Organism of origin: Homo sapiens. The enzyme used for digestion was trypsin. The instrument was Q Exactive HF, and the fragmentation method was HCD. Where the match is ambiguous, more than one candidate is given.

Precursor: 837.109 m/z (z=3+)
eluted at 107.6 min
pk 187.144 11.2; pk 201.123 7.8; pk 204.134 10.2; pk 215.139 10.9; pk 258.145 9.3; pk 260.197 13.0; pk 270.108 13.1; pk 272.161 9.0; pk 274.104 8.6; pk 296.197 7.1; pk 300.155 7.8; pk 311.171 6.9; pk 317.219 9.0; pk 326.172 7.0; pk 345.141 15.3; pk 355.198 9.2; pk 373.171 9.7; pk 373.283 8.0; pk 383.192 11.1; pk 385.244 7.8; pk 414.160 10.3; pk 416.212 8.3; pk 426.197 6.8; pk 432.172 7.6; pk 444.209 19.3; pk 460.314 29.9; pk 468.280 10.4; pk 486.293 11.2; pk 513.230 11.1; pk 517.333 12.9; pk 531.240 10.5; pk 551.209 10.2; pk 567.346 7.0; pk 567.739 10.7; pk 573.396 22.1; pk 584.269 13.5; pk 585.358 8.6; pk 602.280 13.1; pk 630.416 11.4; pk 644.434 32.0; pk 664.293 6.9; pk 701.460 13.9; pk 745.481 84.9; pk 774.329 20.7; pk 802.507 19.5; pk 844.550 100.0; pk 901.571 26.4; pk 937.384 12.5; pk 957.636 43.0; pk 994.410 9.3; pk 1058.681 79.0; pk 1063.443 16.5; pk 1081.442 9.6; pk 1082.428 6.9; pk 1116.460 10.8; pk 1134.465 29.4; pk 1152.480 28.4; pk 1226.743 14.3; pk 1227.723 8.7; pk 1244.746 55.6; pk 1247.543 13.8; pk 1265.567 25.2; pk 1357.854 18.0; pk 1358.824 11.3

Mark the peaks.
y2 +IK = 260.197, y3 +L = 373.283, y3++ = 187.144, y4 +S = 460.314, y5 +I = 573.396, y6 +A = 644.434, y7 +T = 745.481, y8 +V = 844.550, y9 +L = 957.636, y10 +T = 1058.681, y11 +E[Carbamidomethyl] = 1244.746, b3 +AVS = 258.145, b4 +D = 373.171, b5 +A = 444.209, b6 +S = 531.240, b7 +A = 602.280, b9 +GD = 774.329, b10 +Y = 937.384, b11 +G = 994.410, b12 +S = 1081.442, b13 +A = 1152.480, b14 +I = 1265.567, y11-H2O = 1226.743, y11-NH3 = 1227.723, b5-H2O = 426.197, b6-H2O = 513.230, b7-H2O = 584.269, b12-H2O = 1063.443, b13-H2O = 1134.465, b14-H2O = 1247.543, a5 = 416.212, int VT = 201.123, int TL = 215.139, int SAI = 272.161, int SDA = 274.104, int IE[Carbamidomethyl] = 300.155, int DASA = 345.141, int LVTA = 385.244

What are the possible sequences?
* AVSDASAGDYGSAIE[Carbamidomethyl]TLVTAISLIK: 0.90

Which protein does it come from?
Cleavage and polyadenylation specificity factor subunit 6 (CPSF6, Q16630), residues 432 to 456.

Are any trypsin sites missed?
Missed sites: 0.